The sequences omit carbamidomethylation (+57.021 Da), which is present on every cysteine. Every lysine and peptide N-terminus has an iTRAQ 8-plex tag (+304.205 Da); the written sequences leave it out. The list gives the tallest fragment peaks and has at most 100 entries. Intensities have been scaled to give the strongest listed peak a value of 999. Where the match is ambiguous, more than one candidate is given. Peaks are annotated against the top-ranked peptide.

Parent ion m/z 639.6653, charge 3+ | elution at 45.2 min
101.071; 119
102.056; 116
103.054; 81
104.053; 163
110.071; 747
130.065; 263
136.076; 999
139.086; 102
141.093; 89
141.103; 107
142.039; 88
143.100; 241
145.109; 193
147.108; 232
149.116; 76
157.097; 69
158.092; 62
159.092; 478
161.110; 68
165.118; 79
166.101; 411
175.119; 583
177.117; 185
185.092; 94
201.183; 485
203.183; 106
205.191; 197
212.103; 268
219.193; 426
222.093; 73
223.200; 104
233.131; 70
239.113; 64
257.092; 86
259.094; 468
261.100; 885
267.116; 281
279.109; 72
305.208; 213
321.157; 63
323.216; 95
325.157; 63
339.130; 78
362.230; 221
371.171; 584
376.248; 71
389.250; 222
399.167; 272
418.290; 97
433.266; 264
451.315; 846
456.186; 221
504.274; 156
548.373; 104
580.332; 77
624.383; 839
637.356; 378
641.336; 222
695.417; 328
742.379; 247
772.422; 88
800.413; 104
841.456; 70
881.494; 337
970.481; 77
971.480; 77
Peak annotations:
  175.12 y1 +R
  389.25 y3 +IT
  504.27 y4 +D
  641.34 y5 +H
  742.38 y6 +T
  841.46 y7 +V
  970.48 y8 +E
  362.23 b1 +G
  433.27 b2 +A
  580.33 b3 +F
  637.36 b4 +G
  800.41 b5 +Y
  158.09 y1-NH3
  772.42 a5
  102.06 imm(E)
  110.07 imm(H)
  136.08 imm(Y)
  305.21 whole tag
  971.48 y8 iso1
Top hit: GAFGYFEVTHDITR 99%
PTMs: only the fixed ones | Chemical formula: C81[13C]7H129N22[15N]O25 | Theoretical neutral mass: 1915.9735 Da | Precursor mass error: +0.3 ppm | Intensity explained: 31% | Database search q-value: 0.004

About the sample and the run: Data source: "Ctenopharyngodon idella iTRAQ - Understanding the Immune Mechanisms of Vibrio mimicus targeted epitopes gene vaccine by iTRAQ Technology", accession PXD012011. Sample species: Ctenopharyngodon idella. Grass carp were immunised with a targeted-epitope gene vaccine against Vibrio mimicus and the host proteome was compared with a control using iTRAQ labelling. The samples were the same as those used for RNA sequencing. Cleavage enzyme: trypsin. Recorded on Q Exactive.